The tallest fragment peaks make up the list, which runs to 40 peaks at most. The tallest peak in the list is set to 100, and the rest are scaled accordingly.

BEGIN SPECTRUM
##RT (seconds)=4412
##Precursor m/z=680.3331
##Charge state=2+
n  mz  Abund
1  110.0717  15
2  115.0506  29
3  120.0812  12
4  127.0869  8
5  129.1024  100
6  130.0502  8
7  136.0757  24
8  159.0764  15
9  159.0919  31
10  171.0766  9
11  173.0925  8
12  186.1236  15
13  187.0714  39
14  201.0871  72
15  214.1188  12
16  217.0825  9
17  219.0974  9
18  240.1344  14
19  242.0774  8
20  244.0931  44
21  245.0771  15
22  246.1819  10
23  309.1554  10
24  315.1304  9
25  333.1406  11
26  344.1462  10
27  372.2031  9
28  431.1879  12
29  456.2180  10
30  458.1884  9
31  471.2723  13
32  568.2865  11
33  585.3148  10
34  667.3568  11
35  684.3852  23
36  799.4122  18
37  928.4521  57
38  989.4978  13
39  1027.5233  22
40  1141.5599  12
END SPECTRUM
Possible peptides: {"WGKVNVDEVGGEA": "secure, 99%"}
Molecular formula: C59H90N16O21
Share of listed intensity explained: 68%
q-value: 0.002
Residues the ladder does not order: W1-K3, E12-A13
Matched peaks:
| m/z | ion |
|---|---|
| 201.0871 | y2-H2O+ |
| 928.4521 | b8+ |
| 244.0931 | int(GGE) |
| 187.0714 | int(GE) |
| 159.0919 | imm. W |
| 115.0506 | int(GG) |
| 684.3852 | b6+ |
| 1027.5233 | b9+ |
| 799.4122 | b7+ |
| 245.0771 | int(DE) |
| 186.1236 | int(GK) |
| 159.0764 | int(GE-CO) |
| 471.2723 | b4+ |
| 214.1188 | int(VN) |
| 1141.5599 | b11+ |
| 333.1406 | y4+ |
| 568.2865 | b5-NH3+ |
| 667.3568 | b6-NH3+ |
| 456.2180 | b8-NH3++ |
| 344.1462 | int(VDE) |
| 585.3148 | b5+ |
| 458.1884 | int(NVDE) |
| 219.0974 | y2+ |
| 217.0825 | int(DE-CO) |
| 372.2031 | b3+ |
| 315.1304 | y4-H2O+ |

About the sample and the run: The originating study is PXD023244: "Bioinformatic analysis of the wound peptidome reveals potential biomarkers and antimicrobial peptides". This one is from Homo sapiens. The study characterizes the low molecular weight peptidome of human wound fluids (sterile acute drainage fluid after mastectomy, and dressing fluid from non-infected and infected facial skin graft wounds) to find biomarkers and antimicrobial peptides. Wound fluid mixed with 8 M urea plus RapiGest, 30 kDa cut-off filtration, filtrate peptides analysed by C18 nanoLC-MS/MS on Orbitrap Fusion or Q Exactive HF-X, top-20 data-dependent acquisition, label free. Experimental condition: material: wound fluid; method: Q Exactive HF-X, label free, data-dependent acquisition. Sample preparation did not include digestion with a protease.